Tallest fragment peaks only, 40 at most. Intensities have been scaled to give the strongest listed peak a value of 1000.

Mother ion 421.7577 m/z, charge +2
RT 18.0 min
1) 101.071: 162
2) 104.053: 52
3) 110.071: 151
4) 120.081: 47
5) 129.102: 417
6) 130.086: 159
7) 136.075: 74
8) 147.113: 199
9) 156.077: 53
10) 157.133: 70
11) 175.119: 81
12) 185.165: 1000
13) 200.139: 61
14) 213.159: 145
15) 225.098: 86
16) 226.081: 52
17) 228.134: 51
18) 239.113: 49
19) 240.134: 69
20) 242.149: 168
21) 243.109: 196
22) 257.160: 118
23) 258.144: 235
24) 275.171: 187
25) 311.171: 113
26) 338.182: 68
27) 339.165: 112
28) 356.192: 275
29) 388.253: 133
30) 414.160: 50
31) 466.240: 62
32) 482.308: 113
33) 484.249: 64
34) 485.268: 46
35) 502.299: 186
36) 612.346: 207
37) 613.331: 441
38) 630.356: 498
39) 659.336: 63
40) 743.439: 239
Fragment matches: a2 = 185.165 | y5 = 630.356 | y5-NH3 = 613.331 | y1-H2O = 129.102 | internal-IQN = 356.192 | y6 = 743.439 | y2-NH3 = 258.144 | y1 = 147.113 | internal-QN = 243.109 | y2 = 275.171 | y4 = 502.299 | internal-IQ = 242.149 | immonium Q = 101.071 | y1-NH3 = 130.086 | b2 = 213.159 | y3 = 388.253 | y2-H2O = 257.160 | internal-QNIQ = 484.249 | internal-NI-CO = 200.139 | internal-NI = 228.134 | y4-NH3 = 485.268
Assignment: VIQNIQK [firm, 99%]
Calculated mass: 841.5022 Da; Precursor mass error: -1.5 ppm; Bond coverage: 6 of 6; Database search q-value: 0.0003; Protein match: Proline--tRNA ligase (proS, A0AAP3YGD3); Protein's organism: Bacillus amyloliquefaciens; Precursor neutral mass: 841.501 Da; Order not fixed by the main ion series: none

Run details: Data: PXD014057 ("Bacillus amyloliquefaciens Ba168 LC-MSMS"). Species of origin: Bacillus amyloliquefaciens. Experimental condition: strain: Ba168 (CGMCC 6462); material: culture supernatant proteins; medium: inorganic nitrogen medium (glucose, ammonium sulfate); time: 72 h; extract: ammonium sulfate precipitate, tryptic digest. Proteins were digested with trypsin. MS used: Q Exactive.